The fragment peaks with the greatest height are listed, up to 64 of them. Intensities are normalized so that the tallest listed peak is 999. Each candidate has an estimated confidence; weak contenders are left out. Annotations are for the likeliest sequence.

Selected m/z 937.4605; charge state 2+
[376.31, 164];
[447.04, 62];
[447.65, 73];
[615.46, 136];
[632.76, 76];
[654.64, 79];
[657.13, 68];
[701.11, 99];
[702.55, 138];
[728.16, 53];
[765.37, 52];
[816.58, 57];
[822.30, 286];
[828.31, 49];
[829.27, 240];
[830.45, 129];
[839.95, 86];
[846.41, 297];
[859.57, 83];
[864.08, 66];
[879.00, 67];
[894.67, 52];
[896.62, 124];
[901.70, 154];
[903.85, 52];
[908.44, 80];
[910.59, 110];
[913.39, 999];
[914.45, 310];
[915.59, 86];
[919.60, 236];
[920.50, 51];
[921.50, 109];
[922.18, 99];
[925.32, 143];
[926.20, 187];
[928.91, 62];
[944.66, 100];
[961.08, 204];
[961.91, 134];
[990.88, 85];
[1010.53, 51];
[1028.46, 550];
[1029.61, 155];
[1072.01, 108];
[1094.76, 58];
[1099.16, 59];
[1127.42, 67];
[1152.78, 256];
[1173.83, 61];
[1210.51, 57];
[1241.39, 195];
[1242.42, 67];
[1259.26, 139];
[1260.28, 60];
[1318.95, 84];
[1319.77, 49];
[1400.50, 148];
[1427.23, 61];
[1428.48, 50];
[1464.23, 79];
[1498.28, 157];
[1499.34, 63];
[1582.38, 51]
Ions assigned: 376.31 y1, 447.04 y2, 615.46 y4, 702.55 y5, 816.58 y6, 822.30 y13++, 828.31 b7-H2O, 829.27 b7-NH3, 830.45 b7-NH3 iso1, 846.41 b7, 913.39 y7, 914.45 y7 iso1, 961.08 b8, 961.91 b8 iso1, 1010.53 y8-H2O, 1028.46 y8, 1029.61 y8 iso1, 1127.42 y9, 1241.39 b11-H2O or y10, 1259.26 b11, 1260.28 b11 iso1
Possible peptides:
* TELC[+57.0215]ENVDPNSPAAK[+229.1629] (confidence 0.99)
Mods: carbamidomethylation on C4 and a TMT 6/10/11-plex tag on K15 | Formula: C75[13C]4H129N20[15N]O29S | Matched intensity: 53% | Bond coverage: 9 of 14 | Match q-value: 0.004 | Stretches of unproven order: T1-E2, L3-N6, P12-A13

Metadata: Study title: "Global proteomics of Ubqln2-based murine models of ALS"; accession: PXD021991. The study covers Homo sapiens and Mus musculus. The sample: material: hippocampus; tmt channels: Ubqln2 knockout and wild type littermates mixed; method: TMT10-plex SPS-MS3, Orbitrap Fusion; fraction: 4. Digestion: trypsin. The technique used to fragment the peptides was CID. Fragment tolerance: 0.5 m/z.